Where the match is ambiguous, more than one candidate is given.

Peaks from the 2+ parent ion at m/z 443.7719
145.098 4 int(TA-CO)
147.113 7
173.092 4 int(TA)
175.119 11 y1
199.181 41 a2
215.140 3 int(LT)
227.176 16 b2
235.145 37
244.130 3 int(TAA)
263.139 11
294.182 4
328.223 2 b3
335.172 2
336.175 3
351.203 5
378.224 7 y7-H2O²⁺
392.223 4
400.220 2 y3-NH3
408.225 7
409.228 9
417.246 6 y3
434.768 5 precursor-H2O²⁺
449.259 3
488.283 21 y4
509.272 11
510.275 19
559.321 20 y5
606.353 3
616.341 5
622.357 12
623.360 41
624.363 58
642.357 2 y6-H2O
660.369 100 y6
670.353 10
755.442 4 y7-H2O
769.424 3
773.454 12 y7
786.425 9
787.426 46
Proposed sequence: LLTAALER (0.99)
Formula: C39H71N11O12; Calculated monoisotopic mass: 885.5284 Da; Intensity explained: 46%; Backbone bonds with an ion: 6 of 7; Order not shown by the fragments: L6-E7
Probably mixed in: VYLTGGFK, charge 2, m/z 442.75; its peaks: y1 147.11, b2 263.14, y2 294.18, y3 351.20, y4 408.23, y5 509.27, y6 622.36

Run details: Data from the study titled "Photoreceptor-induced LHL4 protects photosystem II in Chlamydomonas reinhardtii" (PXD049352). The sample material stems from Chlamydomonas reinhardtii. Digestion protease: trypsin. Analysis was carried out on Orbitrap Exploris 480.